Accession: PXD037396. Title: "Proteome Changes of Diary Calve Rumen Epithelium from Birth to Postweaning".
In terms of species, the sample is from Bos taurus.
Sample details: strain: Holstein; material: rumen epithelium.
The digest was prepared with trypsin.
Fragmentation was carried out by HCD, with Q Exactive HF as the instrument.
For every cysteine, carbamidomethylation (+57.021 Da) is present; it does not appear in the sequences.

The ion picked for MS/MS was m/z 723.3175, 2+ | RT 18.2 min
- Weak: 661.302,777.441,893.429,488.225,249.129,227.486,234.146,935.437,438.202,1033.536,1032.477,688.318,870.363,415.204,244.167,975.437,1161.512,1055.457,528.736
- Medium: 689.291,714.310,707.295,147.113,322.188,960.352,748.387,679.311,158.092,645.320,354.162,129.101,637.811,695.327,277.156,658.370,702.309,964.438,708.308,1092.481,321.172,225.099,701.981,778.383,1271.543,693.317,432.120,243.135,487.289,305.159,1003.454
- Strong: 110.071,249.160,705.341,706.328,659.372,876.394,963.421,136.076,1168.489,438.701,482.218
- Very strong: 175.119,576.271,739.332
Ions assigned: imm. H = 110.071 | imm. Y = 136.076 | y1-NH3 = 158.092 | y1 = 175.119 | int SH = 225.099 | int EL = 243.135 | b3 = 354.162 | y7^2 = 438.701 | y8^2 = 482.218 | y5 = 576.271 | b6-H2O = 689.291 | b6 = 707.295 | precursor-H2O^2 = 714.310 | y6 = 739.332 | b7 = 870.363 | y7 = 876.394 | y8 = 963.421 | b9 = 1055.457 | y9 = 1092.481 | b11 = 1271.543
Leading candidate: (pyro)-QELESHYGQTDR (prob. 99%)
Calculated mass: 1444.6219 Da
Bonds covered: 7 of 11
Protein: Repetin (RPTN, A0A3Q1M4I0)
Location: 282-293
Protein's organism: Bos taurus
Observed mass: 1444.620 Da
Order not fixed by the main ion series: Q1-L3, G8-Q9, T10-D11